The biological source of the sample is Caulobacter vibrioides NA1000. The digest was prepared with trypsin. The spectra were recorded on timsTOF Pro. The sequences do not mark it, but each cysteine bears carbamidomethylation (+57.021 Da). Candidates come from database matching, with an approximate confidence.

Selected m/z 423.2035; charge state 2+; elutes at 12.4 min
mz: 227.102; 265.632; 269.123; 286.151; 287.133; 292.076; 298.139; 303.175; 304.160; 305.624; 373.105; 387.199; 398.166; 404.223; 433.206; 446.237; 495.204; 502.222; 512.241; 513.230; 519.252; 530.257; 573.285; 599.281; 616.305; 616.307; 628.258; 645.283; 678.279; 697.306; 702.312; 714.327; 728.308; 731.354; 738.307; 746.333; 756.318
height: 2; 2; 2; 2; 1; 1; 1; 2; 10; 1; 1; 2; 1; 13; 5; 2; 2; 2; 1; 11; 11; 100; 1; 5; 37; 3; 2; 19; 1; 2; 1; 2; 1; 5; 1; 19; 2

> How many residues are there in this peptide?
Residues: 7.

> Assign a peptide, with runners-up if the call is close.
  VTDPEER, probability 0.99

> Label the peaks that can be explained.
m/z 304.160: y2
m/z 433.206: y3
m/z 530.257: y4
m/z 265.632: y4++
m/z 645.283: y5
m/z 746.333: y6
m/z 286.151: y2-H2O
m/z 287.133: y2-NH3
m/z 512.241: y4-H2O
m/z 513.230: y4-NH3
m/z 628.258: y5-NH3
m/z 298.139: b3-H2O
m/z 227.102: int. PE